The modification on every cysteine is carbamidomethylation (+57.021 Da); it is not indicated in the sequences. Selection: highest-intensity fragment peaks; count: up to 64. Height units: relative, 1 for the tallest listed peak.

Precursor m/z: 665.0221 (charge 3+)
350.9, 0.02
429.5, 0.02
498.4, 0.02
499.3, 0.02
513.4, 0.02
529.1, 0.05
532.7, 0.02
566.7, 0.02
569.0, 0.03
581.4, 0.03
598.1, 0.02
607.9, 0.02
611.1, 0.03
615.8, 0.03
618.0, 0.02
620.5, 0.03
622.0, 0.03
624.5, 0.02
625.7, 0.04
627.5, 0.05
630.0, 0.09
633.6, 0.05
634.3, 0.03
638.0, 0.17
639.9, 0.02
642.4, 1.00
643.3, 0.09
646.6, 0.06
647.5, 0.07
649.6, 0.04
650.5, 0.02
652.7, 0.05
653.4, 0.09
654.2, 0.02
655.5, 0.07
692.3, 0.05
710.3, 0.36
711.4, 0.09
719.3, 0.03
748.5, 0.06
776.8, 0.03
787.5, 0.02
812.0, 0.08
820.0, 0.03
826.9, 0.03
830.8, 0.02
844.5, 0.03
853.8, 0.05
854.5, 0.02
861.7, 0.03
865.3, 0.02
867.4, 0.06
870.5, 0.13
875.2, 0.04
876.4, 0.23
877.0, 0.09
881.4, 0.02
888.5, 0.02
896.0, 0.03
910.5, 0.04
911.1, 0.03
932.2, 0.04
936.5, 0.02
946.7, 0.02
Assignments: 638.0 (b11-H2O^2), 642.4 (y11^2), 710.3 (b6), 748.5 (y13^2), 876.4 (y15^2), 936.5 (b8)
Rank 1: EIVRPDPEAEREVANLR
Probability: 0.99
Other possibilities: none
Monoisotopic mass: 1992.0389 Da | Precursor error: +2.8 ppm | Matched intensity: 45% | Cleavages seen: 4 of 16 | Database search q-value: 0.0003 | Order taken from the database: E1-I2, V3-R4, P5-D6, P7-E8, A9-R17

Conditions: Organism: Canis lupus familiaris. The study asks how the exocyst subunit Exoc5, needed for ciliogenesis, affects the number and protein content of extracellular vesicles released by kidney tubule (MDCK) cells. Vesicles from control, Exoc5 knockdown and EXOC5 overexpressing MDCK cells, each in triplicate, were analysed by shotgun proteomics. Recorded for this sample: strain: MDCK; material: extracellular vesicles from conditioned medium; medium: MEM with 5% exosome-depleted FBS; extract: ultracentrifugation pellet, tryptic digest. The protease here was trypsin. Acquired on LTQ Orbitrap Elite. Fragments were measured at unit resolution, so match them within 0.5 m/z.